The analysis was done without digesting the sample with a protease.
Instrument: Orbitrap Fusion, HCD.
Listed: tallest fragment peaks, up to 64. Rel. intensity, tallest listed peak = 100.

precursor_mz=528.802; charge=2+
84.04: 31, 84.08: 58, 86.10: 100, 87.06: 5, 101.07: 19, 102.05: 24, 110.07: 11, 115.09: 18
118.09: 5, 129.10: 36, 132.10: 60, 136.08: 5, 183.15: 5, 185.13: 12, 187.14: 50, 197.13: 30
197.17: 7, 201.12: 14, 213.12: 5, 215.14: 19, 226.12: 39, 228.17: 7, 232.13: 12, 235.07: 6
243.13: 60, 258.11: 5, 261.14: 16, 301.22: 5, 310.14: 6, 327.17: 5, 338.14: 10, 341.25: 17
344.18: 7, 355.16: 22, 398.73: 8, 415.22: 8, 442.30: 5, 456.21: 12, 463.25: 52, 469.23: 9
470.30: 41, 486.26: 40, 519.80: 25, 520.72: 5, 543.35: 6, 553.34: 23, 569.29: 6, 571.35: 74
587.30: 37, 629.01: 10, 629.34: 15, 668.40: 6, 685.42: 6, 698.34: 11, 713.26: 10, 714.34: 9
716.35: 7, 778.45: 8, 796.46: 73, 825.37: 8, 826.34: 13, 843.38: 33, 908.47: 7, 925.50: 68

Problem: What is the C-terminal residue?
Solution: Leucine or isoleucine, L/I.

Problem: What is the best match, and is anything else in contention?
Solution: KVLETPQEI (99%)

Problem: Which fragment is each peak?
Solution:
86.10,Imm-L/I
571.35,b5
796.46,b7
925.50,b8
132.10,y1
243.13,y2-18
84.08,Imm-K-17
463.25,b8(2+)
470.30,b4
486.26,y4
226.12,int(PQ)
587.30,y5
84.04,Imm-E-18
519.80,prec-18(2+)
102.05,Imm-E
553.34,b5-18
355.16,int(PQE)
101.07,Imm-Q
341.25,b3
261.14,y2
456.21,int(ETPQ)
698.34,y6-18
469.23,y4-17
778.45,b7-18
398.73,b7(2+)
908.47,b8-17
228.17,b2
344.18,int(LET)
716.35,y6
543.35,a5
668.40,b6
569.29,y5-18
258.11,int(QE)
442.30,a4
327.17,int(TPQ)